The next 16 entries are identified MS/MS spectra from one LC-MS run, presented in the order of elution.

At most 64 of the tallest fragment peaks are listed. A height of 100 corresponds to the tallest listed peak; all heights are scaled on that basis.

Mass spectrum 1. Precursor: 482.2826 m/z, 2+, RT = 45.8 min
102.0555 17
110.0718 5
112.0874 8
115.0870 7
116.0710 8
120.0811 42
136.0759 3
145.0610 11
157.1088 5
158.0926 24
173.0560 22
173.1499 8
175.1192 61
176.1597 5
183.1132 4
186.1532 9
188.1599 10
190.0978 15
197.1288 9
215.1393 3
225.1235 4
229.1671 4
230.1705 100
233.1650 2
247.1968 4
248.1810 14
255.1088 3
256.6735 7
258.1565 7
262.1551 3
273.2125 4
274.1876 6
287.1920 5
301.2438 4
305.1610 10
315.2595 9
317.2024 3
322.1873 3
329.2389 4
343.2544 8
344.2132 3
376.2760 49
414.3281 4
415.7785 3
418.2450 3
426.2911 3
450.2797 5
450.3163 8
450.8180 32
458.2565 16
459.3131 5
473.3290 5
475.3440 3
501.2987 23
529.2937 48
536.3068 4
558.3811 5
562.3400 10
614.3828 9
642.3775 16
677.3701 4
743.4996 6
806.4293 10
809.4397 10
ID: (tmt)-GGGGALFR
How sure: 0.99
Fragment assignments: 112.0874: imm(R-NH3) | 120.0811: imm(F) | 157.1088: y1-H2O+ | 158.0926: y1-NH3+ | 175.1192: y1+ | 230.1705: whole tag | 287.1920: b1+ | 305.1610: y2-NH3+ | 322.1873: y2+ | 344.2132: b2+ | 418.2450: y3-NH3+ | 458.2565: b4+ | 501.2987: a5+ | 529.2937: b5+ | 614.3828: a6+ | 642.3775: b6+ | 677.3701: y7+

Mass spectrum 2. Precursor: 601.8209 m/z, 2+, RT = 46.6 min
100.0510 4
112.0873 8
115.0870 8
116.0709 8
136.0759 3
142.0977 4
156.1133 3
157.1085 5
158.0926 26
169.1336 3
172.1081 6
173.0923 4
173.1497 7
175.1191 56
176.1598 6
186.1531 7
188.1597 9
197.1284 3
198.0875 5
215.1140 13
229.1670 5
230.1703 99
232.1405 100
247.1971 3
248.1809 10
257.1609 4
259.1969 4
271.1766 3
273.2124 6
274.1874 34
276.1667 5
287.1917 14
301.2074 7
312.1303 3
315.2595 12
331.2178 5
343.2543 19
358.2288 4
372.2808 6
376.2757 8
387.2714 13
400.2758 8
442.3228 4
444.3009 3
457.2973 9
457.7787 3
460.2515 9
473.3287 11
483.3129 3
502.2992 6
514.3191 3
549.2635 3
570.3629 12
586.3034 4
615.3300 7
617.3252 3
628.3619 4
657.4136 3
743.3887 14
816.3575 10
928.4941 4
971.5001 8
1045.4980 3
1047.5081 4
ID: (tmt)-LNGNDLDGR
How sure: 0.99
Fragment assignments: 112.0873: imm(R-NH3) | 157.1085: y1-H2O+ | 158.0926: y1-NH3+ | 175.1191: y1+ | 215.1140: y2-NH3+ | 230.1703: whole tag | 232.1405: y2+ | 315.2595: a1+ | 343.2543: b1+ | 457.2973: b2+ | 460.2515: y4+ | 514.3191: b3+ | 628.3619: b4+ | 743.3887: b5+ | 971.5001: b7+

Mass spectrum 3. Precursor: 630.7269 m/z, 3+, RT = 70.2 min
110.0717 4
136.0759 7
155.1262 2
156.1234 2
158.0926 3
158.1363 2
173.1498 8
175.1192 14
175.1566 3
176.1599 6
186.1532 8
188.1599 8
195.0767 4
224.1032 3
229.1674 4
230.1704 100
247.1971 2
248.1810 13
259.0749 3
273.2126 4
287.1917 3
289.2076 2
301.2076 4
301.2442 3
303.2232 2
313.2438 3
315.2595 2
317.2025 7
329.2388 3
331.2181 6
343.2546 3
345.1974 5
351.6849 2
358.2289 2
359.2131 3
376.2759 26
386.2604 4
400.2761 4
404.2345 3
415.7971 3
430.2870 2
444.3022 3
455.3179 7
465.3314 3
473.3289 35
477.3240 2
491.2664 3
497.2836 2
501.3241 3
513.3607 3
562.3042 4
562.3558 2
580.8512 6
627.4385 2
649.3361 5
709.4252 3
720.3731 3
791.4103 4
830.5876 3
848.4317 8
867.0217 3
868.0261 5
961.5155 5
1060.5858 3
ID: (tmt)-SSSASAAGLVK(tmt)PK(tmt)
How sure: 0.99
Fragment assignments: 230.1704: whole tag | 289.2076: a1+ | 317.2025: b1+ | 376.2759: y1+ | 404.2345: b2+ | 415.7971: y3++ | 455.3179: y2-H2O+ | 465.3314: y4++ | 473.3289: y2+ | 491.2664: b3+ | 513.3607: y5-NH3++ | 562.3042: b4+ | 627.4385: internal GLVK(tmt) | 649.3361: b5+ | 709.4252: b11++ | 720.3731: b6+ | 791.4103: b7+ | 830.5876: y3+ | 848.4317: b8+ | 961.5155: b9+ | 1060.5858: b10+

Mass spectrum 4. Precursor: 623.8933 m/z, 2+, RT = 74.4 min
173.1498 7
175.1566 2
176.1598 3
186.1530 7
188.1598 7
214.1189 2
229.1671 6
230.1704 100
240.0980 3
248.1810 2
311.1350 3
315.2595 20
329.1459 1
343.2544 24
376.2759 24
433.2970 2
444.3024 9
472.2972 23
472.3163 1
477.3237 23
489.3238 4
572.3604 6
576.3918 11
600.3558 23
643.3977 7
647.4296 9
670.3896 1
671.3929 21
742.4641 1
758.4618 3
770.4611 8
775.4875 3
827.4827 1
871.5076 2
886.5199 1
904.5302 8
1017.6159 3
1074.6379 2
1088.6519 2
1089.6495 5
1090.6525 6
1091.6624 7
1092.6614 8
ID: (tmt)-LEQAVTK(tmt)
How sure: 0.99
Fragment assignments: 230.1704: whole tag | 311.1350: internal EQA-H2O | 315.2595: a1+ | 329.1459: internal EQA | 343.2544: b1+ | 376.2759: y1+ | 444.3024: a2+ | 472.2972: b2+ | 477.3237: y2+ | 572.3604: a3+ | 576.3918: y3+ | 600.3558: b3+ | 643.3977: a4+ | 647.4296: y4+ | 671.3929: b4+ | 742.4641: a5+ | 758.4618: y5-NH3+ | 770.4611: b5+ | 775.4875: y5+ | 871.5076: b6+ | 886.5199: y6-H2O+ | 904.5302: y6+

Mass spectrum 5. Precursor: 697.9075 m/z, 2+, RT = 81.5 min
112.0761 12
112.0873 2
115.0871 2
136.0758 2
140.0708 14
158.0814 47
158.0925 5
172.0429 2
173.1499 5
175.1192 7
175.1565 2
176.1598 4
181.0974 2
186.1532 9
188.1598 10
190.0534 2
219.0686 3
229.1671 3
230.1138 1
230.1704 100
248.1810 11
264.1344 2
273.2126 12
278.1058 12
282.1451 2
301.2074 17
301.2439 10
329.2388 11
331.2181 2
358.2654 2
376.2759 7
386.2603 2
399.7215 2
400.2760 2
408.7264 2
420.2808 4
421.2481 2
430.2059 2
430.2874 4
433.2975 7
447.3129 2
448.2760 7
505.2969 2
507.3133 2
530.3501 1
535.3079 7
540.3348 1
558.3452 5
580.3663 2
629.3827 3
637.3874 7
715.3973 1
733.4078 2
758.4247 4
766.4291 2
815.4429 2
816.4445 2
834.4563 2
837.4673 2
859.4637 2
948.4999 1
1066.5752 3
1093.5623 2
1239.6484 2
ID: (tmt)-VTQAEGFGK(tmt)
How sure: 0.99
Fragment assignments: 230.1704: whole tag | 301.2439: a1+ | 329.2388: b1+ | 358.2654: y1-H2O+ | 376.2759: y1+ | 430.2874: b2+ | 433.2975: y2+ | 530.3501: a3+ | 540.3348: b3-H2O+ | 558.3452: b3+ | 580.3663: y3+ | 629.3827: b4+ | 637.3874: y4+ | 758.4247: b5+ | 766.4291: y5+ | 815.4429: b6+ | 837.4673: y6+ | 948.4999: y7-NH3+ | 1066.5752: y8+
Probably mixed in: (tmt)-AFSPTTINTGR [z=2] - 175.1192: y1+ | 448.2760: b2+ | 535.3079: b3+ | 733.4078: b5+ | 834.4563: b6+ | 859.4637: y8+ | 1093.5623: y10+

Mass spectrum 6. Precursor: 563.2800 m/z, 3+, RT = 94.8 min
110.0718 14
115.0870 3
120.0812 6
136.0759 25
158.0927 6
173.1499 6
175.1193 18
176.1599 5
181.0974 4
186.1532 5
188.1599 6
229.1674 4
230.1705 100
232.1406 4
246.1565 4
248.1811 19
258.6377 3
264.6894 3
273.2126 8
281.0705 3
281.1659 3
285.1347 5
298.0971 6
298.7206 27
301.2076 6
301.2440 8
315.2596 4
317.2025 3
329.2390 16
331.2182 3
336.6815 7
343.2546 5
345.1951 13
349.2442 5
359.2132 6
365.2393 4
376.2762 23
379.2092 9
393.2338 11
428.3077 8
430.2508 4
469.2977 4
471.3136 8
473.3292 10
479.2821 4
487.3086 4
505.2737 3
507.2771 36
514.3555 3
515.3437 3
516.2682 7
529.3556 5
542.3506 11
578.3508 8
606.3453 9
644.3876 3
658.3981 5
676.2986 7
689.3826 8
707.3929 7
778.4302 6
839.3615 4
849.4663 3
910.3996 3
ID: (tmt)-YNVTAAYC(cam)HFGR
How sure: 0.99
Fragment assignments: 110.0718: imm(H) | 120.0812: imm(F) | 136.0759: imm(Y) | 158.0927: y1-NH3+ | 175.1193: y1+ | 230.1705: whole tag | 232.1406: y2+ | 258.6377: y4++ | 365.2393: a1+ | 379.2092: y3+ | 393.2338: b1+ | 479.2821: a2+ | 507.2771: b2+ | 516.2682: y4+ | 578.3508: a3+ | 606.3453: b3+ | 676.2986: y5+ | 689.3826: b4-H2O+ | 707.3929: b4+ | 778.4302: b5+ | 839.3615: y6+ | 849.4663: b6+ | 910.3996: y7+

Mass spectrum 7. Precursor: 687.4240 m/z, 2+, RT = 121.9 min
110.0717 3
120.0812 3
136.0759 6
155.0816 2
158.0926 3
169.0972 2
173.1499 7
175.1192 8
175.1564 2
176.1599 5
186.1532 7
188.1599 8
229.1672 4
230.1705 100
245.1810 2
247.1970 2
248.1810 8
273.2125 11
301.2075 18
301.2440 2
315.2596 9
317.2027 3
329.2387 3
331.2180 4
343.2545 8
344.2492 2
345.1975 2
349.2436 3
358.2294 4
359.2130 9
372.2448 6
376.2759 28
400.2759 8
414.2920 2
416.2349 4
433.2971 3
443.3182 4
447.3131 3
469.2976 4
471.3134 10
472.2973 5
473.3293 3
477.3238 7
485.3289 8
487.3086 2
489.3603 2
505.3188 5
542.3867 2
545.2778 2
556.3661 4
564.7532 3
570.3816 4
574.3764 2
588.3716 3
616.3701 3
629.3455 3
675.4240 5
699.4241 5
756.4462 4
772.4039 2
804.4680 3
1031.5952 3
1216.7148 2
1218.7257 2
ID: (tmt)-IGAVEGIEK(tmt)
How sure: 0.99
Fragment assignments: 230.1705: whole tag | 315.2596: a1+ | 343.2545: b1+ | 376.2759: y1+ | 400.2759: b2+ | 443.3182: a3+ | 471.3134: b3+ | 487.3086: y2-H2O+ | 505.3188: y2+ | 542.3867: a4+ | 570.3816: b4+ | 675.4240: y4+ | 699.4241: b5+ | 756.4462: b6+ | 804.4680: y5+ | 1031.5952: y8+

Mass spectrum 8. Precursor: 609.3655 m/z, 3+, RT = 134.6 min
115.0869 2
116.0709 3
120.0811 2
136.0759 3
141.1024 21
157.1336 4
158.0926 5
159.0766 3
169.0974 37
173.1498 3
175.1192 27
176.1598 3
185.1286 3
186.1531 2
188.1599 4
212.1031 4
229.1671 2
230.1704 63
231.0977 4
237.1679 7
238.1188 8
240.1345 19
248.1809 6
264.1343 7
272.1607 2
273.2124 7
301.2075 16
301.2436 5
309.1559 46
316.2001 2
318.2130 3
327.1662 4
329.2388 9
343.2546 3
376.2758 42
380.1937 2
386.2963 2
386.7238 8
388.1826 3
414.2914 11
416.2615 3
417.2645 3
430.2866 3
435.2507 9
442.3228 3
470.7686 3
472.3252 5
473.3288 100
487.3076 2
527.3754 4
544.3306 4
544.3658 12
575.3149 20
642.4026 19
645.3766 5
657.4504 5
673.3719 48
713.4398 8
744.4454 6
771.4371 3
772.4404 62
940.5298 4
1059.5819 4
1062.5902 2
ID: (tmt)-VTGGEVPAASALAPK(tmt)
How sure: 0.99
Fragment assignments: 141.1024: internal PA-CO | 157.1336: internal AL-CO | 159.0766: internal TG | 169.0974: internal PA | 185.1286: internal AL | 230.1704: whole tag | 237.1679: y2++ | 240.1345: internal PAA | 272.1607: internal SAL | 301.2436: a1+ | 327.1662: internal PAAS | 329.2388: b1+ | 376.2758: y1+ | 430.2866: b2+ | 473.3288: y2+ | 487.3076: b3+ | 544.3306: b4+ | 544.3658: y3+ | 645.3766: a5+ | 657.4504: y4+ | 673.3719: b5+ | 744.4454: a6+ | 772.4404: b6+ | 940.5298: b8+

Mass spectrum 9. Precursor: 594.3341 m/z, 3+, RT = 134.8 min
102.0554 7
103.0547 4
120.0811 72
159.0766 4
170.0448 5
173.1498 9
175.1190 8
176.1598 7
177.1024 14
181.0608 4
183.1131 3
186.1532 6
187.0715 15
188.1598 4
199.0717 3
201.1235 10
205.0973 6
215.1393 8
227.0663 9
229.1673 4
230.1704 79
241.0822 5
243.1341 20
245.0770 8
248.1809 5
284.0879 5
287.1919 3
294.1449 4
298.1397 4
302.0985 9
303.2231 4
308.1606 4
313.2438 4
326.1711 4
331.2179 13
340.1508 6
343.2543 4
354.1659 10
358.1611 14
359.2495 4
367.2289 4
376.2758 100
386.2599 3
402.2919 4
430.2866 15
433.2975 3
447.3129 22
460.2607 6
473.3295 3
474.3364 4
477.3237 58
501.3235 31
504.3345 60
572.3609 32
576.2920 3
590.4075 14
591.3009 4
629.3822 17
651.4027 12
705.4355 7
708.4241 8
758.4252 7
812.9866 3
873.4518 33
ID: (tmt)-TVAAGEDLSGFGAK(tmt)
How sure: 0.99
Fragment assignments: 102.0554: imm(E) | 120.0811: imm(F) | 159.0766: internal GE-CO | 177.1024: internal GF-CO | 183.1131: internal LS-H2O | 187.0715: internal GE | 201.1235: internal LS | 205.0973: internal GF | 227.0663: internal ED-H2O | 230.1704: whole tag | 245.0770: internal ED | 284.0879: internal GED-H2O | 302.0985: internal GED | 303.2231: a1+ | 331.2179: b1+ | 340.1508: internal EDL-H2O | 358.1611: internal EDL | 359.2495: y1-NH3+ | 376.2758: y1+ | 402.2919: a2+ | 430.2866: b2+ | 447.3129: y2+ | 473.3295: a3+ | 501.3235: b3+ | 504.3345: y3+ | 572.3609: b4+ | 629.3822: b5+ | 651.4027: y4+ | 708.4241: y5+ | 758.4252: b6+ | 873.4518: b7+

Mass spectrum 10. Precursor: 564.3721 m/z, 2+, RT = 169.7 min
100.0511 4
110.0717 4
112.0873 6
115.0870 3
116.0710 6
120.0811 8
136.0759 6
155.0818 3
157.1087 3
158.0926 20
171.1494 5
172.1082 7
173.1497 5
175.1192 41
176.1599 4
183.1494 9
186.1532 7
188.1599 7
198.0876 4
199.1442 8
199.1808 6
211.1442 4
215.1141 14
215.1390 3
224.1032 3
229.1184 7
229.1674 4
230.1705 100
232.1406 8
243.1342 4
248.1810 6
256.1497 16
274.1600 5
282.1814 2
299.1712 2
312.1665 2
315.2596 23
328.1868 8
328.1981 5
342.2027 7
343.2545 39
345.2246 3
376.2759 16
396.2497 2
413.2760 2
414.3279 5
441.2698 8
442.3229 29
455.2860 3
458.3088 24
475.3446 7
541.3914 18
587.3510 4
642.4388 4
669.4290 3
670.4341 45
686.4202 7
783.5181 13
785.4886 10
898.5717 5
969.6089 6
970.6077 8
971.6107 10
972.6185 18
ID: (tmt)-IVVELIGR
How sure: 0.99
Fragment assignments: 112.0873: imm(R-NH3) | 157.1087: y1-H2O+ | 158.0926: y1-NH3+ | 171.1494: internal VV-CO | 175.1192: y1+ | 199.1442: internal VV | 215.1141: y2-NH3+ | 215.1390: internal EL-CO | 229.1184: internal VE | 230.1705: whole tag | 232.1406: y2+ | 243.1342: internal EL | 315.2596: a1+ | 328.1868: internal VVE | 328.1981: y3-NH3+ | 342.2027: internal VEL | 343.2545: b1+ | 345.2246: y3+ | 414.3279: a2+ | 441.2698: internal VVEL | 442.3229: b2+ | 455.2860: internal VELI | 458.3088: y4+ | 541.3914: b3+ | 587.3510: y5+ | 642.4388: a4+ | 670.4341: b4+ | 686.4202: y6+ | 783.5181: b5+ | 785.4886: y7+

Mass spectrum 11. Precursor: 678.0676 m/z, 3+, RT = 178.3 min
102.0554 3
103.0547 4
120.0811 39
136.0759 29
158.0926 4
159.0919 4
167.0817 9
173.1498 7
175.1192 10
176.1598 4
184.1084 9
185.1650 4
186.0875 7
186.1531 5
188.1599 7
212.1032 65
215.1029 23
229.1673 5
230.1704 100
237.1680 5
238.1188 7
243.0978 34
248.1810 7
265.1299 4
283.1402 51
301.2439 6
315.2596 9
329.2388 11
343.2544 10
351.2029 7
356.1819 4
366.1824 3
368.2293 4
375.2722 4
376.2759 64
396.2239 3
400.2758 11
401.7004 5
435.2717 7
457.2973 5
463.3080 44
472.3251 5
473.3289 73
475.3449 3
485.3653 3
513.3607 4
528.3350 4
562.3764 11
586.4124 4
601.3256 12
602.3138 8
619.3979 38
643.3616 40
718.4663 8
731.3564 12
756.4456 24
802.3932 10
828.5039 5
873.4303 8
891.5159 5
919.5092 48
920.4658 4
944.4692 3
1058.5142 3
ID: (tmt)-VQADIYPNALVGVSK(tmt)
How sure: 0.99
Fragment assignments: 136.0759: imm(Y) | 230.1704: whole tag | 283.1402: internal PNA | 301.2439: a1+ | 329.2388: b1+ | 376.2759: y1+ | 396.2239: internal PNAL | 457.2973: b2+ | 463.3080: y2+ | 528.3350: b3+ | 562.3764: y3+ | 619.3979: y4+ | 643.3616: b4+ | 718.4663: y5+ | 756.4456: b5+ | 891.5159: a6+ | 919.5092: b6+

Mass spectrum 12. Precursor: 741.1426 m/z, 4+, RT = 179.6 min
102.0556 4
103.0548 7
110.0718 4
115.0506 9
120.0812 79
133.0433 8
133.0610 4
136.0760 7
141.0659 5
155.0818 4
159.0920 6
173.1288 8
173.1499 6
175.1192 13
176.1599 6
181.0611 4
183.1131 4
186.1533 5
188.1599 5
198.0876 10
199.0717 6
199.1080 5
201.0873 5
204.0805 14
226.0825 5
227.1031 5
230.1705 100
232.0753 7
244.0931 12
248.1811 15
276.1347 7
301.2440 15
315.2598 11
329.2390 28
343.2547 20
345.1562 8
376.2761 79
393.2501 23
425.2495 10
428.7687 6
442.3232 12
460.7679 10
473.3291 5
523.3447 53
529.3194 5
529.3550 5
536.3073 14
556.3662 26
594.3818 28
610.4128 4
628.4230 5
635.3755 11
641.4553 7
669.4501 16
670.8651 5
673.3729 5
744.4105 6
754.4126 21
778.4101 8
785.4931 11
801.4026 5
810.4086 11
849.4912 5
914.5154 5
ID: (tmt)-M(ox)K(tmt)DAPGSENGTGLFQSIC(cam)AFK(tmt)
How sure: 0.90
Fragment assignments: 102.0556: imm(E) | 120.0812: imm(F) | 133.0433: imm(C(cam)) | 230.1705: whole tag | 376.2761: y1+ | 425.2495: b3++ | 460.7679: b4++ | 523.3447: y2+ | 594.3818: y3+ | 754.4126: y4+ | 785.4931: b3-CH4SO+ | 801.4026: b12-H2O++ | 810.4086: b12++ | 849.4912: b3+

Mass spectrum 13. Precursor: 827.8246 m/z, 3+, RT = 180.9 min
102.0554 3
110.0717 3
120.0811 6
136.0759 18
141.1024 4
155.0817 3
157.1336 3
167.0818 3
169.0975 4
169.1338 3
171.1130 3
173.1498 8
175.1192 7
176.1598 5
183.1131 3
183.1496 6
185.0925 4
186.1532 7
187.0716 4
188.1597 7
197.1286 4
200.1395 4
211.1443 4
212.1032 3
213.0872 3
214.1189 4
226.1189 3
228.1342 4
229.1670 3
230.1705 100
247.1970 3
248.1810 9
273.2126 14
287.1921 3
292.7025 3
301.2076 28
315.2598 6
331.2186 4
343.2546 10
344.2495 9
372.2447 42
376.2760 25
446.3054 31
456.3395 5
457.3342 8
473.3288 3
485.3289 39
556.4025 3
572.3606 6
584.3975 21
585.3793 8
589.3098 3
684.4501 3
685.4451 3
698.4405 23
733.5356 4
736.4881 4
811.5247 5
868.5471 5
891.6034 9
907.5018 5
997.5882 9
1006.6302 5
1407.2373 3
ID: (tmt)-AALVNLGELTTYDSAK(tmt)K(tmt)
How sure: 0.99
Fragment assignments: 102.0554: imm(E) | 136.0759: imm(Y) | 171.1130: internal LG | 187.0716: internal GE | 200.1395: internal NL-CO | 214.1189: internal VN | 228.1342: internal NL | 230.1705: whole tag | 273.2126: a1+ | 301.2076: b1+ | 344.2495: a2+ | 372.2447: b2+ | 376.2760: y1+ | 446.3054: y4++ | 457.3342: a3+ | 485.3289: b3+ | 556.4025: a4+ | 584.3975: b4+ | 698.4405: b5+ | 733.5356: y2+ | 811.5247: b6+ | 868.5471: b7+ | 891.6034: y4+ | 997.5882: b8+ | 1006.6302: y5+

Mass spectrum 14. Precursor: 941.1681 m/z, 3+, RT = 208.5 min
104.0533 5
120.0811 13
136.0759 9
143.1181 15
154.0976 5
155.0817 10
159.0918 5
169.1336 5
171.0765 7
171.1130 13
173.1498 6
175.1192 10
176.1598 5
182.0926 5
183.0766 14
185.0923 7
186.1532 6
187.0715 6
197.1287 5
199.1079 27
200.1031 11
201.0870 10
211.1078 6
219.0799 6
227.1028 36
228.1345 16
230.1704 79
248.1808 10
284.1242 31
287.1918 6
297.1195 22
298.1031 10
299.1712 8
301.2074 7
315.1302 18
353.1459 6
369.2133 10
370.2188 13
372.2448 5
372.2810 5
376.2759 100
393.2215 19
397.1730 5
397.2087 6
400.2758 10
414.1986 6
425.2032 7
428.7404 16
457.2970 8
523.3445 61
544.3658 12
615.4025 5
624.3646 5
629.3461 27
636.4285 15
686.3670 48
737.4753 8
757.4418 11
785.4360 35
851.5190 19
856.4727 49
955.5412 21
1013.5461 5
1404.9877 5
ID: (tmt)-GLGGDGVAVQADMSSPEGINTLFK(tmt)
How sure: 0.99
Fragment assignments: 104.0533: imm(M) | 120.0811: imm(F) | 143.1181: internal LG-CO | 171.1130: internal LG | 185.0923: internal SP | 187.0715: internal AD | 199.1079: internal PE-CO | 200.1031: internal QA | 219.0799: internal MS | 227.1028: internal PE | 228.1345: internal VQ | 230.1704: whole tag | 284.1242: internal PEG | 287.1918: b1+ | 299.1712: internal AVQ | 315.1302: internal QAD | 372.2810: a2+ | 376.2759: y1+ | 397.2087: internal PEGI | 400.2758: b2+ | 414.1986: internal VQAD | 457.2970: b3+ | 523.3445: y2+ | 624.3646: y9++ | 629.3461: b5+ | 636.4285: y3+ | 686.3670: b6+ | 737.4753: y4+ | 757.4418: a7+ | 785.4360: b7+ | 851.5190: y5+ | 856.4727: b8+ | 955.5412: b9+

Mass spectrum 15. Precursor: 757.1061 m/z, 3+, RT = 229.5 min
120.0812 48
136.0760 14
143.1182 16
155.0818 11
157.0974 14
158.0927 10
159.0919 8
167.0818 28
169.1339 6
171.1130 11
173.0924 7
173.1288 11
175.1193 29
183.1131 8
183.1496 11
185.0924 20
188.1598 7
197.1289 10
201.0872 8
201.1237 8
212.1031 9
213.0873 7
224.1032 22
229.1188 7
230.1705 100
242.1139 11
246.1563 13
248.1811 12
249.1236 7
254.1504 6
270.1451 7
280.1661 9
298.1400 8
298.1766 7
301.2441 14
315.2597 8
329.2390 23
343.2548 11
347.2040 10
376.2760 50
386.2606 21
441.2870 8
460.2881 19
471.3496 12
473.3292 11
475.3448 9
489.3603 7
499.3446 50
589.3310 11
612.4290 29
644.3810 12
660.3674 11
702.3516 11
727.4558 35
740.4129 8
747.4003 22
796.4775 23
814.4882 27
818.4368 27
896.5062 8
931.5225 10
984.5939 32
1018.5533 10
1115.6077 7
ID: (tmt)-VGLIDSLGLGPSLASAELTAR
How sure: 0.99
Fragment assignments: 143.1182: internal GL-CO | 155.0818: internal GP | 157.0974: internal PS-CO | 158.0927: y1-NH3+ | 167.0818: internal PS-H2O | 171.1130: internal GL | 173.0924: internal TA | 173.1288: internal SL-CO | 175.1193: y1+ | 183.1131: internal SL-H2O | 185.0924: internal PS | 201.0872: internal AE | 201.1237: internal SL | 224.1032: internal GPS-H2O | 229.1188: internal ID | 230.1705: whole tag | 242.1139: internal GPS | 246.1563: y2+ | 280.1661: internal PSL-H2O | 298.1766: internal PSL | 301.2441: a1+ | 329.2390: b1+ | 347.2040: y3+ | 386.2606: b2+ | 460.2881: y4+ | 471.3496: a3+ | 499.3446: b3+ | 589.3310: y5+ | 612.4290: b4+ | 660.3674: y6+ | 727.4558: b5+ | 747.4003: y7+ | 796.4775: b6-H2O+ | 814.4882: b6+ | 818.4368: y8+ | 931.5225: y9+ | 984.5939: b8+ | 1018.5533: y10+ | 1115.6077: y11+

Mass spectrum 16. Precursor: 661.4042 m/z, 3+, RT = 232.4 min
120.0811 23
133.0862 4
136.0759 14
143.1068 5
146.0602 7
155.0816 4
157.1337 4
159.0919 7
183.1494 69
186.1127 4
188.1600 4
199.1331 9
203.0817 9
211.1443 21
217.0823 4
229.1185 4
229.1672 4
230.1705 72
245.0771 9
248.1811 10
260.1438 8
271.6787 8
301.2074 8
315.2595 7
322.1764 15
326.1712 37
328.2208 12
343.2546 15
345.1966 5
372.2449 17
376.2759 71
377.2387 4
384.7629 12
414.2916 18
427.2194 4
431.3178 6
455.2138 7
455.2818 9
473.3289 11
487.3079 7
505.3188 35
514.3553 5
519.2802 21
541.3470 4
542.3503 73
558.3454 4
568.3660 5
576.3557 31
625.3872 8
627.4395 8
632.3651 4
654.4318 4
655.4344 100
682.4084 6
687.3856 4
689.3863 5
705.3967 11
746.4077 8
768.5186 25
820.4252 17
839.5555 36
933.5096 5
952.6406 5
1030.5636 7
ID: (tmt)-LAQLLALPLDEAEK(tmt)
How sure: 0.99
Fragment assignments: 183.1494: internal LP-CO | 211.1443: internal LP | 217.0823: internal DE-CO | 229.1185: internal LD | 230.1705: whole tag | 245.0771: internal DE | 315.2595: a1+ | 326.1712: internal PLD | 343.2546: b1+ | 376.2759: y1+ | 414.2916: b2+ | 455.2138: internal PLDE | 487.3079: y2-H2O+ | 505.3188: y2+ | 514.3553: a3+ | 542.3503: b3+ | 558.3454: y3-H2O+ | 576.3557: y3+ | 627.4395: a4+ | 655.4344: b4+ | 687.3856: y4-H2O+ | 705.3967: y4+ | 768.5186: b5+ | 820.4252: y5+ | 839.5555: b6+ | 933.5096: y6+ | 952.6406: b7+ | 1030.5636: y7+

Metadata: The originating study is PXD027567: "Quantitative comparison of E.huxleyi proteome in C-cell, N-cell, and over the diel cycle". Biological source: Emiliania huxleyi. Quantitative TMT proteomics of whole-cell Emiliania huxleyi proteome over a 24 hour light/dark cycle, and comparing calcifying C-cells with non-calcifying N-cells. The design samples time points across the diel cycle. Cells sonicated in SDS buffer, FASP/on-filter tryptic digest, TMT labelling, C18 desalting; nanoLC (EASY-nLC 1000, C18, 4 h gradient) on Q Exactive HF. The protease used was trypsin. Instrument used: Q Exactive HF. Fragmentation used: HCD.